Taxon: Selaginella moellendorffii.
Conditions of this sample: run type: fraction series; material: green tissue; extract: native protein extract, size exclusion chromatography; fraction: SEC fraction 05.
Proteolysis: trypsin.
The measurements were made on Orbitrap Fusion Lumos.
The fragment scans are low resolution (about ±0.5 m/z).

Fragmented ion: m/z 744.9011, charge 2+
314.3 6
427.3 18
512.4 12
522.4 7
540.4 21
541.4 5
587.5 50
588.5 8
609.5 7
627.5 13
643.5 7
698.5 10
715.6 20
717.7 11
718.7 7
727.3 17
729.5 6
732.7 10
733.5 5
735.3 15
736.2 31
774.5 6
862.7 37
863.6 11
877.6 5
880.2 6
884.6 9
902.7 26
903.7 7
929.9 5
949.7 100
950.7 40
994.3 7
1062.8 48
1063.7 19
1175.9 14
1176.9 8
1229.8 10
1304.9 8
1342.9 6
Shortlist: {"PSELLSFQPTELK": 0.99}
Modifications: none
Elemental formula: C68H109N15O22
Monoisotopic mass: 1487.7872 Da
Precursor error: +0.3 ppm
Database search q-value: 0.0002
From protein: MSP domain-containing protein (SELMODRAFT_271653, D8SK45)
Position in protein: 2-14
Assigned peaks: 587.5 = y5 | 715.6 = y6 | 862.7 = y7 | 949.7 = y8 | 1062.8 = y9 | 1175.9 = y10 | 1304.9 = y11 | 314.3 = b3 | 427.3 = b4 | 540.4 = b5 | 627.5 = b6 | 774.5 = b7 | 902.7 = b8 | 1229.8 = b11 | 1342.9 = b12 | 698.5 = y6-NH3 | 522.4 = b5-H2O | 609.5 = b6-H2O | 884.6 = b8-H2O | 512.4 = a5 | 736.2 = precursor-H2O++ | 541.4 = b5 M+1 | 863.6 = y7 M+1 | 903.7 = b8 M+1 | 950.7 = y8 M+1 | 1063.7 = y9 M+1 | 1176.9 = y10 M+1